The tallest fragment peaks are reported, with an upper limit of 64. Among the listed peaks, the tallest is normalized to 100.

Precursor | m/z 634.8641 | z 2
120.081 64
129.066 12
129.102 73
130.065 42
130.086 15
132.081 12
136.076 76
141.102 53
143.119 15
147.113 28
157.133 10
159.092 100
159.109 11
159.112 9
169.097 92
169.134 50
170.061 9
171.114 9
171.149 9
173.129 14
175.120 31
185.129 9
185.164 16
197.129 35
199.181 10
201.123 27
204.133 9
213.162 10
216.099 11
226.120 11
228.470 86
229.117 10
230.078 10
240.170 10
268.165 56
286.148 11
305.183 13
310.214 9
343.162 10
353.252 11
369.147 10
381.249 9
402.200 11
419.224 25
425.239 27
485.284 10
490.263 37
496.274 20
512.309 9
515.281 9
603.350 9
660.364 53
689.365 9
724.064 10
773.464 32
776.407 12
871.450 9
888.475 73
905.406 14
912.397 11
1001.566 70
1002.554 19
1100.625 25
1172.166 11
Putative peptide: APVIDIGIANTGK [99%]
Modified residues: none | Elemental formula: C56H97N15O18 | Monoisotopic mass: 1267.7136 Da | Mass error: +0.0 ppm | Explained intensity: 60% | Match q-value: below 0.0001 | Source protein: Transducin beta-like protein 2 (TBL2, Q9Y4P3) | Residues: 189-201 | Organism: Homo sapiens | Neutral mass: 1267.714 Da
Labelled peaks: 147.113 -> y1, 204.133 -> y2, 305.183 -> y3, 419.224 -> y4, 490.263 -> y5, 603.350 -> y6, 660.364 -> y7, 773.464 -> y8, 888.475 -> y9, 1001.566 -> y10, 1100.625 -> y11, 169.097 -> b2, 268.165 -> b3, 381.249 -> b4, 496.274 -> b5, 129.102 -> y1-H2O, 130.086 -> y1-NH3, 402.200 -> y4-NH3, 871.450 -> y9-NH3, 141.102 -> a2, 240.170 -> a3, 353.252 -> a4, 143.119 -> IG-CO internal, 157.133 -> IA-CO internal, 169.134 -> PV-CO internal, 171.114 -> IG internal, 185.129 -> IA internal, 185.164 -> VI-CO internal, 197.129 -> PV internal, 201.123 -> ID-CO internal, 213.162 -> VI internal, 216.099 -> NT internal, 229.117 -> ID internal, 310.214 -> PVI internal, 425.239 -> PVID internal

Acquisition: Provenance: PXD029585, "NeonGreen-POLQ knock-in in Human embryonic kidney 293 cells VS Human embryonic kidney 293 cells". The material is from Homo sapiens. The sample: strain: HEK-293T; material: nuclear extract; extract: mNeonGreen-Trap immunoprecipitation. Enzymatic digestion was performed using trypsin. Acquired on Orbitrap Exploris 480 with HCD.